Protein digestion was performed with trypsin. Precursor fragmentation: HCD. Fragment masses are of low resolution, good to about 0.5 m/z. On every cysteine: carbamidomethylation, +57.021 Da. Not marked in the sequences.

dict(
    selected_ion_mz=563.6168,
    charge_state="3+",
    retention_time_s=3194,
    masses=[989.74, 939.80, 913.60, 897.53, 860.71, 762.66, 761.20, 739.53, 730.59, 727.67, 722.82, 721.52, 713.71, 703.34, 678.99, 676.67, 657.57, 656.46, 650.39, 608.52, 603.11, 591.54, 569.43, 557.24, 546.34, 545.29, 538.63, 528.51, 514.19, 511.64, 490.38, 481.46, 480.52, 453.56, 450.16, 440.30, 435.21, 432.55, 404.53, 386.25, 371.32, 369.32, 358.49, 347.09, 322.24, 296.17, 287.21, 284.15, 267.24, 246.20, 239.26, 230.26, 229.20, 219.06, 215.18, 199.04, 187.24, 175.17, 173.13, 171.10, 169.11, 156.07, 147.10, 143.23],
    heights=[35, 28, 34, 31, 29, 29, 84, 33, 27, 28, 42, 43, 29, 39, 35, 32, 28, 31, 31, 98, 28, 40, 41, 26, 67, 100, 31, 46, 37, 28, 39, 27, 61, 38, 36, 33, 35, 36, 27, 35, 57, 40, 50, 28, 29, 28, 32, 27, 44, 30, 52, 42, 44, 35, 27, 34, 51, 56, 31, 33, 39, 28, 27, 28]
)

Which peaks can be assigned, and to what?
175.17,y1 +R
322.24,y2 +F
480.52,y4 +SA
608.52,y5 +Q
721.52,y6 +L
703.34,y12++
761.20,y13++ +D
169.11,b2 +AP
284.15,b3 +D
481.46,y4 isotope

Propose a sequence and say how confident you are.
APDQREDVGLQSAFR
Est. probability: 0.98

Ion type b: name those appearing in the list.
b2 and b3.

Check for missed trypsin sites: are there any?
It contains 1, located after R5.

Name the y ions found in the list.
y1, y2, y4, y5, y6, y12 and y13.